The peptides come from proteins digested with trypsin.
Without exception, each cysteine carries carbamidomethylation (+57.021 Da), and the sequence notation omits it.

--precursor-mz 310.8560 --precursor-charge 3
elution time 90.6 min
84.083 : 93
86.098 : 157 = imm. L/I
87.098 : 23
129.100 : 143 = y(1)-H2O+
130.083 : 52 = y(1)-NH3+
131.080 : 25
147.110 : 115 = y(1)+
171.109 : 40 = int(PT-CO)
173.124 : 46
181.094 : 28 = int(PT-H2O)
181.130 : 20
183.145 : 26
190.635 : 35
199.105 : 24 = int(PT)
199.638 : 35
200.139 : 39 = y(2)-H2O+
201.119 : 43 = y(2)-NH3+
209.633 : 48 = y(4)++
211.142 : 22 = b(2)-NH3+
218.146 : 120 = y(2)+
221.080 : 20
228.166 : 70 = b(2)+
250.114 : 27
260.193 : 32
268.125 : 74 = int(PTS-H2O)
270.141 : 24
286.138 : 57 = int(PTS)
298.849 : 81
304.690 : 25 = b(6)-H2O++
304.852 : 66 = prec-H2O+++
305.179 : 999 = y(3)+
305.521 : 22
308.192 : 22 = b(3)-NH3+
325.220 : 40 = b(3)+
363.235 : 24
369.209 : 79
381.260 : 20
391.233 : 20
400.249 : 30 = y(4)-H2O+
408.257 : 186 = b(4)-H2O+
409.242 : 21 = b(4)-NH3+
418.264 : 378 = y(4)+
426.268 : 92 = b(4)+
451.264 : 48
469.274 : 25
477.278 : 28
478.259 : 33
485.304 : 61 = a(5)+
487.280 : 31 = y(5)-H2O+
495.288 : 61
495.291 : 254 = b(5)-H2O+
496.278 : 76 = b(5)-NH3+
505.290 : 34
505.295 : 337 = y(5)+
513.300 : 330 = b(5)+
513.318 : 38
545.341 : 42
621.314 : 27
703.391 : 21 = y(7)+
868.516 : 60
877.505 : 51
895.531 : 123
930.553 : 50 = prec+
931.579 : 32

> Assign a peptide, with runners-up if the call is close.
KVPTSLSAK (99%)

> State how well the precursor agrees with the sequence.
The error is -9.0 ppm, given a calculated m/z of 310.8588.

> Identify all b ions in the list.
b2, b3, b4 and b5.